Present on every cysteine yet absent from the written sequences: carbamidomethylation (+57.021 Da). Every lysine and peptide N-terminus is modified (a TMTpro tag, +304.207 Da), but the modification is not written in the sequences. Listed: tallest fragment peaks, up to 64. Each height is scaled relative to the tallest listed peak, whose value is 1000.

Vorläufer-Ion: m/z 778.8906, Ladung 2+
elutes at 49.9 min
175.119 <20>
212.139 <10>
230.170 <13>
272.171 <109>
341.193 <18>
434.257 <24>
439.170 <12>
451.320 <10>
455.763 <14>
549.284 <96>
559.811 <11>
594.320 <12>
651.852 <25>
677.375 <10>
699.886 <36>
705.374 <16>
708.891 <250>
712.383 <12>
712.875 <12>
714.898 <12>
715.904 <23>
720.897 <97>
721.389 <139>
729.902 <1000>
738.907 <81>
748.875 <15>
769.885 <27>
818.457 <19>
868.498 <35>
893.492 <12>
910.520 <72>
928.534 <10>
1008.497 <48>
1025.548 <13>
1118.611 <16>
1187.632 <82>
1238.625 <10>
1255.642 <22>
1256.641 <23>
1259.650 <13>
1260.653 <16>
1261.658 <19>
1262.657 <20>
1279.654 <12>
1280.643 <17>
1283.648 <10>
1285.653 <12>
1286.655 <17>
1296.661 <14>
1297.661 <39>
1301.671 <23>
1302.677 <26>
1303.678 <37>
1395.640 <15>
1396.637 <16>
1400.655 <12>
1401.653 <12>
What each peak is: 175.119 = y1 | 272.171 = y2 | 439.170 = y3 | 1008.497 = y9 | 434.257 = b1 | 549.284 = b2 | 705.374 = b4 | 818.457 = b5 | 1118.611 = b8 | 559.811 = b8 2+ | 341.193 = y3-H3PO4 | 910.520 = y9-H3PO4 | 455.763 = y9-H3PO4 2+ | 1025.548 = y10-H3PO4 | 1187.632 = b9-H3PO4 | 594.320 = b9-H3PO4 2+ | 677.375 = a4 | 729.902 = p-H3PO4 2+ | 769.885 = p-H2O 2+
Proposed peptide: EDGVLGSRS[Phospho]PR (confident, 99%)
Elemental formula: C55[13C]7H107N18[15N]2O24P
Mass error: -0.9 ppm
Backbone bonds with an ion: 7 of 10
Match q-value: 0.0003
Taxon: Homo sapiens
Precursor neutral mass: 1555.767 Da
Stretches of unproven order: G3-V4, G6-R8

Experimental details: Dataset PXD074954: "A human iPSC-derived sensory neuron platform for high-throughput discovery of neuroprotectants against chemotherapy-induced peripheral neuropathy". The sample derives from Homo sapiens. Conditions of this sample: run type: fraction series; extract: Fe-NTA phosphopeptide enrichment; fraction: 9. Peptides were generated by digestion with trypsin. Instrument = Orbitrap Ascend; fragmentation = HCD.